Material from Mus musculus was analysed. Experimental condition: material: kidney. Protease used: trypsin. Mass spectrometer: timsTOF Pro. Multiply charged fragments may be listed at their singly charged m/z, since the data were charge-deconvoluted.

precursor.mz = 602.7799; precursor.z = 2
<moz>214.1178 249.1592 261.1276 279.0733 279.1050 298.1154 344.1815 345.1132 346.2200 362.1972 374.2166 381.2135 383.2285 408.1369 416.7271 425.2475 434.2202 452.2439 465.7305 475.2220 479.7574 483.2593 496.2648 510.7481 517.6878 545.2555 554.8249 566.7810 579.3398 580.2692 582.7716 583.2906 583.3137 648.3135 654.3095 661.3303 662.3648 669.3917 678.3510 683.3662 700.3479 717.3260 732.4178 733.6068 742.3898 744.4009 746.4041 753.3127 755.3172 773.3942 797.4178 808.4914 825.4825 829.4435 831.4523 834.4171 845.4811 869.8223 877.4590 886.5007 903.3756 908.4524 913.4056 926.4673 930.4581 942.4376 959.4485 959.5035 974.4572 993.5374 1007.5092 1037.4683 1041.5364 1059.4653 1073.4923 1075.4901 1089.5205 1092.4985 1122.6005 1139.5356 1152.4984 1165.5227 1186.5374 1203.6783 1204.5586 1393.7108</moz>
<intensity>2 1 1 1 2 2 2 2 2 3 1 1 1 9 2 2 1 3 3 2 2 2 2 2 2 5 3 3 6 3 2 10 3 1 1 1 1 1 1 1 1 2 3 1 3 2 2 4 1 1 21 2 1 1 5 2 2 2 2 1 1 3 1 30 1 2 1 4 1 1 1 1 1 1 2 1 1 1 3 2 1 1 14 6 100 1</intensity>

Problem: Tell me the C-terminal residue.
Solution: Residue: lysine (K).

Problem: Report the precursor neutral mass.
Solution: 1203.545 Da, obtained as 2 × (m/z − 1.00728).

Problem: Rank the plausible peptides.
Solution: DYEK[hydroxyisobutyryl]MFGTK
Certainty: 90%

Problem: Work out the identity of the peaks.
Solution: 926.47 (y7), 797.42 (y6), 583.29 (y5), 408.14 (b3), 545.26 (y8++), 753.31 (b5), 452.24 (y4), 908.45 (y7-H2O), 475.22 (EK[hydroxyisobutyryl]M internal), 1089.52 (y8)

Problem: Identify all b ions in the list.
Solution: b3 and b5.

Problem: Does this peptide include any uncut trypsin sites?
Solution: Count: 0.

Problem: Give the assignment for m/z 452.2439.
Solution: The identity of the m/z 452.2439 peak is y4: the last 4 residues (FGTK), charge 1+.

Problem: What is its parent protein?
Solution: PDZ and LIM domain protein 7 (Pdlim7, Q3TJD7), residues 391 to 399.